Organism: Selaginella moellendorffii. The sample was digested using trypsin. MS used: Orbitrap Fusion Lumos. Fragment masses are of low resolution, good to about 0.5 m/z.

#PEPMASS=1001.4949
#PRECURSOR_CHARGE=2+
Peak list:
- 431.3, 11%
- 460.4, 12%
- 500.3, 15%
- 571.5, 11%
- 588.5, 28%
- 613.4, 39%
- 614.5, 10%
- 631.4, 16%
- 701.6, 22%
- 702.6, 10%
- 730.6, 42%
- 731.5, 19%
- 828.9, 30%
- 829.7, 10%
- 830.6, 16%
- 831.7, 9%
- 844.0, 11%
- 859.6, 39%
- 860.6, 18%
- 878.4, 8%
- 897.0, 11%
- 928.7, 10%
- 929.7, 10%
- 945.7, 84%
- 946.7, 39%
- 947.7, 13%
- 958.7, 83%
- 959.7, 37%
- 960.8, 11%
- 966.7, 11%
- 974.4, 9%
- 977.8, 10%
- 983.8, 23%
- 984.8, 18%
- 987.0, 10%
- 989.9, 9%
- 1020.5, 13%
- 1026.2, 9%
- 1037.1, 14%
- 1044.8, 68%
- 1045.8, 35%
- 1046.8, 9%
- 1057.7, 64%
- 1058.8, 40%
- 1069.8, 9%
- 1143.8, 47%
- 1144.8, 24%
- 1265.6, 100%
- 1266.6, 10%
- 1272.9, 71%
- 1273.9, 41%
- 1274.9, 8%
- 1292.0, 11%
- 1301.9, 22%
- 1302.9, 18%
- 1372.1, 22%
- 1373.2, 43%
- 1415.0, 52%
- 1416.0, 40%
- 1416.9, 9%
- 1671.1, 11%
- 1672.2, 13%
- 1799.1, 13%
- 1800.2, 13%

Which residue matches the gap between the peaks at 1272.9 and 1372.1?
The residue matching the gap of 99.2 is valine (V), residue mass 99.1.

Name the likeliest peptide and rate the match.
1) [Gln->pyro-Glu]-QTM[Oxidation]ASLVEVVDELQQQGK (0.99)

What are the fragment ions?
b4+ 431.3 | y4+ 460.4 | b5-H2O+ 500.3 | y5-NH3+ 571.5 | y5+ 588.5 | b6-H2O+ 613.4 | b6+ 631.4 | y6+ 701.6 | y6+ isotope 702.6 | b7+ 730.6 | b7+ isotope 731.5 | y7+ 830.6 | y7+ isotope 831.7 | b8+ 859.6 | b8+ isotope 860.6 | y8-NH3+ 928.7 | y8+ 945.7 | y8+ isotope 946.7 | b9+ 958.7 | b9+ isotope 959.7 | y9+ 1044.8 | y9+ isotope 1045.8 | b10+ 1057.7 | b10+ isotope 1058.8 | y10+ 1143.8 | y10+ isotope 1144.8 | y11+ 1272.9 | y11+ isotope 1273.9 | b12+ 1301.9 | b12+ isotope 1302.9 | y12+ 1372.1 | b13+ 1415.0 | b13+ isotope 1416.0 | b15+ 1671.1 | b15+ isotope 1672.2 | b16+ 1799.1 | b16+ isotope 1800.2

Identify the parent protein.
protein-disulfide reductase (SELMODRAFT_440252, D8RAI0), residues 46 to 63.

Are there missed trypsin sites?
The peptide contains none.

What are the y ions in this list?
y4, y5, y6, y7, y8, y9, y10, y11 and y12.